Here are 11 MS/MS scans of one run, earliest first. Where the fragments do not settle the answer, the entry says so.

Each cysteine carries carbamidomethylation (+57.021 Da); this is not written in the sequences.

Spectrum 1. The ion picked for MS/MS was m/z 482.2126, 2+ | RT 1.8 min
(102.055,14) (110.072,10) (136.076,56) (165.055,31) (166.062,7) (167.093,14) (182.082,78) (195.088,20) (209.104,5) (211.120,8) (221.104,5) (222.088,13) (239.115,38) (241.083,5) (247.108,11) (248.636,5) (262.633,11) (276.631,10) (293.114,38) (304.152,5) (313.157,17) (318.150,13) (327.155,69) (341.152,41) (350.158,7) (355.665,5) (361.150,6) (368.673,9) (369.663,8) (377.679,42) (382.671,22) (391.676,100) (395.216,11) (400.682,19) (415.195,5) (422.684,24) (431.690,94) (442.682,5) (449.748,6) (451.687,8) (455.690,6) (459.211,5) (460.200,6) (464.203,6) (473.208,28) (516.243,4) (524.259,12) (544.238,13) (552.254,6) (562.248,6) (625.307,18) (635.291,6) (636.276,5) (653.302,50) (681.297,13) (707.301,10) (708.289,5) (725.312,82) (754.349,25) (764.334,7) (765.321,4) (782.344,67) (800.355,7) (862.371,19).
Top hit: THREEEY - firm
Matched peaks: y1 at 182.082; y5 at 725.312; y6 at 862.371; y6++ at 431.690; b2 at 239.115; b3 at 395.216; b4 at 524.259; b4++ at 262.633; b5 at 653.302; b5++ at 327.155; b6 at 782.344; b6++ at 391.676; y2-H2O at 293.114; y5-H2O at 707.301; y5-NH3 at 708.289; y6-H2O++ at 422.684; b2-H2O at 221.104; b5-H2O at 635.291; b5-NH3 at 636.276; b5-H2O++ at 318.150; b6-H2O at 764.334; b6-NH3 at 765.321; b6-H2O++ at 382.671; a2 at 211.120; a5 at 625.307; a6 at 754.349; p-H2O++ at 473.208; int(REE) at 415.195; int(REEE) at 544.238; int(HREE) at 552.254; imm E at 102.055; imm H at 110.072; imm Y at 136.076

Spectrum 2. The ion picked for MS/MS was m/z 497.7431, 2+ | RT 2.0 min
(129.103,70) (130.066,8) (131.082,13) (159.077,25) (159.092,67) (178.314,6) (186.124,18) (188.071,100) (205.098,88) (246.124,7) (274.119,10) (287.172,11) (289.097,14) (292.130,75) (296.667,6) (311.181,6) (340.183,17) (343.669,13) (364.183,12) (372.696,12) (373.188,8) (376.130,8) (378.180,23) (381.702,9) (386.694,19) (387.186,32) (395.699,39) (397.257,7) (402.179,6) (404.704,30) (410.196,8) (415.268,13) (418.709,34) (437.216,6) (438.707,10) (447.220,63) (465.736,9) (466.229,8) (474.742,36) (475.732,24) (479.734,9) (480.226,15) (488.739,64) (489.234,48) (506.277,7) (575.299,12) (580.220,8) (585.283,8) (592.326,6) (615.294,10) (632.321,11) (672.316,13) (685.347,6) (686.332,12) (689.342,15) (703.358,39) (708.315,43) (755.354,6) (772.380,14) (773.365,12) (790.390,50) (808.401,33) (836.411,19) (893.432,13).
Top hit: TGKKCQSW - firm
Matched peaks: y1 at 205.098; y2 at 292.130; y4 at 580.220; y5 at 708.315; y6 at 836.411; y6++ at 418.709; y7 at 893.432; y7++ at 447.220; b2 at 159.077; b3 at 287.172; b4 at 415.268; b5 at 575.299; b6 at 703.358; b7 at 790.390; b7++ at 395.699; y2-H2O at 274.119; y3-H2O at 402.179; y6-NH3++ at 410.196; y7-NH3++ at 438.707; b4-H2O at 397.257; b6-H2O at 685.347; b6-NH3 at 686.332; b6-NH3++ at 343.669; b7-H2O at 772.380; b7-NH3 at 773.365; b7-H2O++ at 386.694; b7-NH3++ at 387.186; a2 at 131.082; p-H2O++ at 488.739; p-NH3++ at 489.234; int(GK) at 186.124; int(CQ) at 289.097; int(CQS) at 376.130; imm W at 159.092

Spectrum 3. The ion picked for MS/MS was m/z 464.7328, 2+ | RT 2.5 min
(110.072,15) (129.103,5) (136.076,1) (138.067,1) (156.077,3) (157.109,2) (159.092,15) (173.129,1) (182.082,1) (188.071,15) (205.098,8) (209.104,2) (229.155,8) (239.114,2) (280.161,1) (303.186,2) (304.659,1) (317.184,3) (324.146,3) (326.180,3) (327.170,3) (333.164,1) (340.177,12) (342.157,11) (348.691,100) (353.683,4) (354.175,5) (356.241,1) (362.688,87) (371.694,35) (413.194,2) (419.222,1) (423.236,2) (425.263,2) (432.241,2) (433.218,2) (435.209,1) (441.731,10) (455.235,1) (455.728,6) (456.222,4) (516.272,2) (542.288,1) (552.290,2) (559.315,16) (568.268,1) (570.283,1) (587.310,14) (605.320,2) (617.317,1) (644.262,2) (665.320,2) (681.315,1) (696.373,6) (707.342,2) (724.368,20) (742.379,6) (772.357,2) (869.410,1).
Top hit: RKACAHW - firm
Matched peaks: y1 at 205.098; y2 at 342.157; y3 at 413.194; y5 at 644.262; y6 at 772.357; b3 at 356.241; b4 at 516.272; b5 at 587.310; b6 at 724.368; b6++ at 362.688; y2-H2O at 324.146; b5-NH3 at 570.283; b6-NH3 at 707.342; b6-H2O++ at 353.683; b6-NH3++ at 354.175; a5 at 559.315; a6 at 696.373; p-H2O++ at 455.728; p-NH3++ at 456.222; int(AH) at 209.104; imm H at 110.072; imm W at 159.092

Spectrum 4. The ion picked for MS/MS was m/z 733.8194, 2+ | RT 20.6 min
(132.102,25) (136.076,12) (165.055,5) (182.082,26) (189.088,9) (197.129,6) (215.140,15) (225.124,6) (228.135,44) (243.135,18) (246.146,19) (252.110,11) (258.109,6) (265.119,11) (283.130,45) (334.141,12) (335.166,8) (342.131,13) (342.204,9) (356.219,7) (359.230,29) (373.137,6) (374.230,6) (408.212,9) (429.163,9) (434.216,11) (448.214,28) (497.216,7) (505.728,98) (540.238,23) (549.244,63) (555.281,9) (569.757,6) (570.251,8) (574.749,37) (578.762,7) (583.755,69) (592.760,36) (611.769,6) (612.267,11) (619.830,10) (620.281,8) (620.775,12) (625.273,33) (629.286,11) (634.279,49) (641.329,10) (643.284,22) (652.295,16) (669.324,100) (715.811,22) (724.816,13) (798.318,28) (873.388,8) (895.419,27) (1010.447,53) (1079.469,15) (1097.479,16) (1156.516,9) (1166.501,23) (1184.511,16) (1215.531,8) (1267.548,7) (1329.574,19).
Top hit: HNRFNPEDSSTY - firm
Matched peaks: y1 at 182.082; y2 at 283.130; y7 at 798.318; y10 at 1215.531; y11 at 1329.574; b2 at 252.110; b3 at 408.212; b4 at 555.281; b5 at 669.324; b7 at 895.419; b7++ at 448.214; b8 at 1010.447; b8++ at 505.728; b9 at 1097.479; b9++ at 549.244; b10 at 1184.511; b10++ at 592.760; b11++ at 643.284; y2-H2O at 265.119; b5-NH3 at 652.295; b8-NH3++ at 497.216; b9-H2O at 1079.469; b9-H2O++ at 540.238; b10-H2O at 1166.501; b10-H2O++ at 583.755; b11-H2O at 1267.548; b11-H2O++ at 634.279; a5 at 641.329; a10 at 1156.516; p-H2O++ at 724.816; int(ST) at 189.088; int(PED) at 342.131; int(PEDS) at 429.163; imm Y at 136.076

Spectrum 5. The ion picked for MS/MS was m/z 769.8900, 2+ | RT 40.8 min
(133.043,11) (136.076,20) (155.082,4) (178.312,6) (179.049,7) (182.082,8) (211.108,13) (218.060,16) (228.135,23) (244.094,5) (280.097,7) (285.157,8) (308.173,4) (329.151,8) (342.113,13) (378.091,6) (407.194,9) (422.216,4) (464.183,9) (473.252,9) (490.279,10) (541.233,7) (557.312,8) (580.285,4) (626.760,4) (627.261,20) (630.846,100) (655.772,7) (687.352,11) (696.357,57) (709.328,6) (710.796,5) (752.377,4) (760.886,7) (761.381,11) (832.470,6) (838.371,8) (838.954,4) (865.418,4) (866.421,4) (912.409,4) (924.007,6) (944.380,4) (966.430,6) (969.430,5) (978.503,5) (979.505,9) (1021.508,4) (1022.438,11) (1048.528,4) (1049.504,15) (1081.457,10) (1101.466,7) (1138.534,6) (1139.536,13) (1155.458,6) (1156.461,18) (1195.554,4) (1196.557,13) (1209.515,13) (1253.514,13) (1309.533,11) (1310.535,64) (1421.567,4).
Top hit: YDASNRATGIPARF - good
Matched peaks: y4 at 490.279; y8 at 832.470; y12++ at 630.846; b10 at 1049.504; b13++ at 687.352; y4-NH3 at 473.252; a10 at 1021.508; p-H2O++ at 760.886; p-NH3++ at 761.381; imm Y at 136.076

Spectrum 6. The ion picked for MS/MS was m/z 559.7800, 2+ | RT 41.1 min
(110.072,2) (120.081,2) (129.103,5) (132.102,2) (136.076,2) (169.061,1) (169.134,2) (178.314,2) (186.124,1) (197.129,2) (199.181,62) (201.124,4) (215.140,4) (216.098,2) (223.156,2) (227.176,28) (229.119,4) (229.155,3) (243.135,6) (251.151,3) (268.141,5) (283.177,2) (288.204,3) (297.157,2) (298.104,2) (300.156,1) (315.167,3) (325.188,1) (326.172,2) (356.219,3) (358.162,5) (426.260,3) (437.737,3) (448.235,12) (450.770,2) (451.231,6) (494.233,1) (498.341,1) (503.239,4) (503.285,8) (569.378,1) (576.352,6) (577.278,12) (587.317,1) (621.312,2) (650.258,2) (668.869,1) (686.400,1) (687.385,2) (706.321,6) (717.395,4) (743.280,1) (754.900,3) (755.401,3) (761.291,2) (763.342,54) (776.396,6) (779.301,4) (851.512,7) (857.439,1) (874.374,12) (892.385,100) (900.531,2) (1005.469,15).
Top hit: LLEGEECRL - firm
Matched peaks: y1 at 132.102; y2 at 288.204; y3 at 448.235; y4 at 577.278; y5 at 706.321; y6 at 763.342; y7 at 892.385; y8 at 1005.469; y8++ at 503.239; b2 at 227.176; b3 at 356.219; b8++ at 494.233; y7-H2O at 874.374; a2 at 199.181; int(LE-CO) at 215.140; int(LE) at 243.135; int(LEG) at 300.156

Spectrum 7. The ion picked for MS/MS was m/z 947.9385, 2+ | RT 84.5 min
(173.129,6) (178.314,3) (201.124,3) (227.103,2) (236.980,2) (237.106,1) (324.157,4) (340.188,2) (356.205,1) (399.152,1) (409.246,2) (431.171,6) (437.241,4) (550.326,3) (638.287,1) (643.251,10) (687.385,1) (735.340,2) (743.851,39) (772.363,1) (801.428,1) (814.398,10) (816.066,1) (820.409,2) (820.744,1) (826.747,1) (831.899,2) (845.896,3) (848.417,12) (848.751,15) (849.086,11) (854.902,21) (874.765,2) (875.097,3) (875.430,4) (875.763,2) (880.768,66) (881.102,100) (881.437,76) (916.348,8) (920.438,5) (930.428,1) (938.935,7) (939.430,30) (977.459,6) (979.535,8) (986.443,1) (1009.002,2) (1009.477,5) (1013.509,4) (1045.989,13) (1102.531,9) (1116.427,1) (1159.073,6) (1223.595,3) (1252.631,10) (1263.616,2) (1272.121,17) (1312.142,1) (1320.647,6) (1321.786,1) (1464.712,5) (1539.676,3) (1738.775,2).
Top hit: RAQPVQVAEGSEPDGFW with a sodium ion in place of a proton (+21.982 Da); the site is not settled - good
Matched peaks: y5 at 643.251; y8 at 916.348; y10 at 1116.427; y14 at 1539.676; y16 at 1738.775; b3 at 356.205; b9 at 979.535; b12 at 1252.631; b14++ at 743.851; b15++ at 772.363; b16++ at 845.896; b14-NH3++ at 735.340; p-H2O++ at 938.935; p-NH3++ at 939.430

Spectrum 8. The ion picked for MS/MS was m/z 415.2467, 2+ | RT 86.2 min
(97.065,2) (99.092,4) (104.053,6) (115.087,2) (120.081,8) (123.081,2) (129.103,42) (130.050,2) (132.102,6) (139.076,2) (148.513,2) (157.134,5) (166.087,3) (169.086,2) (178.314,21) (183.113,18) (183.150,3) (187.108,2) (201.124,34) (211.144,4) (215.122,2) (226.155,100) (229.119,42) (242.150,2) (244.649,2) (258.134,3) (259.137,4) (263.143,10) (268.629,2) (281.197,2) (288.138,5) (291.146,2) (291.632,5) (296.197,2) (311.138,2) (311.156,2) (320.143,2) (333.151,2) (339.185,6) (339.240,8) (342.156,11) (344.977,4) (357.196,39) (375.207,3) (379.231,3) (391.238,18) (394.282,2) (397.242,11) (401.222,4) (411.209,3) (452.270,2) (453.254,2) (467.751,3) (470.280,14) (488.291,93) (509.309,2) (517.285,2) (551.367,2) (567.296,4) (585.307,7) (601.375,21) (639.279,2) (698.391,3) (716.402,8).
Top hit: LDIPKML - firm
Matched peaks: y1 at 132.102; y2 at 263.143; y3 at 391.238; y4 at 488.291; y4++ at 244.649; y5 at 601.375; y6 at 716.402; b2 at 229.119; b6 at 698.391; y4-H2O at 470.280; a2 at 201.124; int(IPK) at 339.240; int(PKM) at 357.196; imm M at 104.053

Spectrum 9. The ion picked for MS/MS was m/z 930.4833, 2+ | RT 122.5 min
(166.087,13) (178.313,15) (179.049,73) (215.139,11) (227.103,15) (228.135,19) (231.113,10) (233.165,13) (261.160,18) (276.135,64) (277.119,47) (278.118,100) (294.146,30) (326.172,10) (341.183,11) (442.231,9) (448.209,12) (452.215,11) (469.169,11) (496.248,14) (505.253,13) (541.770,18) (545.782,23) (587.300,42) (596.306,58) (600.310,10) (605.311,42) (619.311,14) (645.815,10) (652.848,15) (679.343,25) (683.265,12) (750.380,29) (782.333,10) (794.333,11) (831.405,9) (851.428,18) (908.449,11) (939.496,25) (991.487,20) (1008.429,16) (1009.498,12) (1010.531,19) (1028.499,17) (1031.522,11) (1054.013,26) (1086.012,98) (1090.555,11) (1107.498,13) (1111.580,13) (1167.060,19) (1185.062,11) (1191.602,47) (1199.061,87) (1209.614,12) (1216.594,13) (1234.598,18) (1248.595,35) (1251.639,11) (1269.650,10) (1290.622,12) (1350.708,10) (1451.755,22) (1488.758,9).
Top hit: IFPPAADQVATGTVTIVC - good
Matched peaks: y1 at 179.049; y2 at 278.118; b2 at 261.160; b9 at 939.496; b10 at 1010.531; b11 at 1111.580; b13 at 1269.650; b13-H2O at 1251.639; b14-H2O at 1350.708; b15-H2O at 1451.755; a2 at 233.165; int(PPAAD) at 452.215

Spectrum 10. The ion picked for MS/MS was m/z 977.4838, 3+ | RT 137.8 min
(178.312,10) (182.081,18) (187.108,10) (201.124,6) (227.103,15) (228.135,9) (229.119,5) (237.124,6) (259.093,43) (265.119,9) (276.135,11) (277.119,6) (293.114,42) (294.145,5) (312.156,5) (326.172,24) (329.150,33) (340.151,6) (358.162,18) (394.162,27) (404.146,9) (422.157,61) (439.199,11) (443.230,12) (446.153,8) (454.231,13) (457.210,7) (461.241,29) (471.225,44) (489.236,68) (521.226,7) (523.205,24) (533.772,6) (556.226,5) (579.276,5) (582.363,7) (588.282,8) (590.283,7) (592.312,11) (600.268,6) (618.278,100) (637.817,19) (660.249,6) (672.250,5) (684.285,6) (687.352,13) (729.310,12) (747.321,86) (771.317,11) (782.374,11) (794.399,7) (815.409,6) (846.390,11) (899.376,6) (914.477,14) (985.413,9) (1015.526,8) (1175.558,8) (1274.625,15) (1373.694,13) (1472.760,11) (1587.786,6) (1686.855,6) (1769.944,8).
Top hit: DLGGSTLEDPTDLEIVVVDQNDNRPAF picked at isotope +1 - tentative
Matched peaks: y2 at 237.124; y10 at 1175.558; y10++ at 588.282; y11 at 1274.625; y11++ at 637.817; y12 at 1373.694; y12++ at 687.352; b2 at 229.119; y10-H2O++ at 579.276; a2 at 201.124

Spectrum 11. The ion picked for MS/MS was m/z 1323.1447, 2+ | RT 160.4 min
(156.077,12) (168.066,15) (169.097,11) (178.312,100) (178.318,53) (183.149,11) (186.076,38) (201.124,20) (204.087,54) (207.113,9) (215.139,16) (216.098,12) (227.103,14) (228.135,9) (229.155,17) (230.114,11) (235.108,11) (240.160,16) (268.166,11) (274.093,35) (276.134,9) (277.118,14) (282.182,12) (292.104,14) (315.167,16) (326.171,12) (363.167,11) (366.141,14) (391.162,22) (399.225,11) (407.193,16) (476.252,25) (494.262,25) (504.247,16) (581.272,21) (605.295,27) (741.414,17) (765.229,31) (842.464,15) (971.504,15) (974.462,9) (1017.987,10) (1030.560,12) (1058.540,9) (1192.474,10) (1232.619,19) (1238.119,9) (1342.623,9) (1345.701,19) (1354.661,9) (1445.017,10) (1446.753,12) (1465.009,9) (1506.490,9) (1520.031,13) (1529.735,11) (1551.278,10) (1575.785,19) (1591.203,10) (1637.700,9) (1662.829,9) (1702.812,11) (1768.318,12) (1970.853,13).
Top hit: DFQITPKTVSN[+0.9840]LTESSSESVQSFL - good
Matched peaks: y4 at 494.262; b3 at 391.162; b4 at 504.247; b5 at 605.295; b9 at 1030.560; b11 at 1232.619; b12 at 1345.701; b13 at 1446.753; b14 at 1575.785; b15 at 1662.829; y4-H2O at 476.252; b18-H2O++ at 974.462; b19-H2O++ at 1017.987; a2 at 235.108; a3 at 363.167; int(SVQ) at 315.167

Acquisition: Sample source (organism): Homo sapiens. Conditions of this sample: method: Orbitrap Fusion Lumos, chymotrypsin digest, EThcD. The proteins were cleaved with chymotrypsin. Peptides were fragmented with HCD.